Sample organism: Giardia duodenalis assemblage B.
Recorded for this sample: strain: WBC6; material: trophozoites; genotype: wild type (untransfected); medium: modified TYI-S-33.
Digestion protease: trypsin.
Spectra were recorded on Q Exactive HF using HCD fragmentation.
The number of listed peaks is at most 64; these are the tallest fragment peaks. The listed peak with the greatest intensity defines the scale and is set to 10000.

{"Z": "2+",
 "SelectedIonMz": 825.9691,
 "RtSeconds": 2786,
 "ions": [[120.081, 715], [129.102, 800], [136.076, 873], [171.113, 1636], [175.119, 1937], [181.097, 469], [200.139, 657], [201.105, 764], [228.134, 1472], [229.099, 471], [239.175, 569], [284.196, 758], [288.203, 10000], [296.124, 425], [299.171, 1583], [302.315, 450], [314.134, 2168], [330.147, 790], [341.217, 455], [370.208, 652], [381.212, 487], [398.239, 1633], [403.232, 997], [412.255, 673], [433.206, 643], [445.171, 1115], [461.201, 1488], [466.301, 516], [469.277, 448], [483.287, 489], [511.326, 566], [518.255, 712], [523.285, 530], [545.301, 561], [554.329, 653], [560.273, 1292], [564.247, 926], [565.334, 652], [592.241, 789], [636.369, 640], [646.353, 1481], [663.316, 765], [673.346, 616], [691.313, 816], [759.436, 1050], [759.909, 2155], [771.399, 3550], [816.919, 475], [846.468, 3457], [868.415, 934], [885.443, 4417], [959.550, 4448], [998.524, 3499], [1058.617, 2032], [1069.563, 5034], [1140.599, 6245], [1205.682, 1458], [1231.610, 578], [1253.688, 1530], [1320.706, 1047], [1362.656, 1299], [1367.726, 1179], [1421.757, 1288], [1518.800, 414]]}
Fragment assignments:
175.12: y1
288.20: y2
545.30: y4
771.40: y6
885.44: y7
998.52: y8
1069.56: y9
1140.60: y10
1253.69: y11
1367.73: y12
171.11: b2
284.20: b3
398.24: b4
511.33: b5
868.42: y7-NH3
381.21: b4-NH3
565.33: b6-NH3
636.37: b7-NH3
200.14: int(LN-CO)
228.13: int(LN)
299.17: int(ALN)
341.22: int(LNL)
370.21: int(NLAA)
412.26: int(ALNL)
Peptide matches:
1. VALNLAAINPEQELR, 90%
Formula: C72H123N21O23
Theoretical neutral mass: 1649.9101 Da
Precursor mass error: +8.2 ppm
Matched intensity: 54%
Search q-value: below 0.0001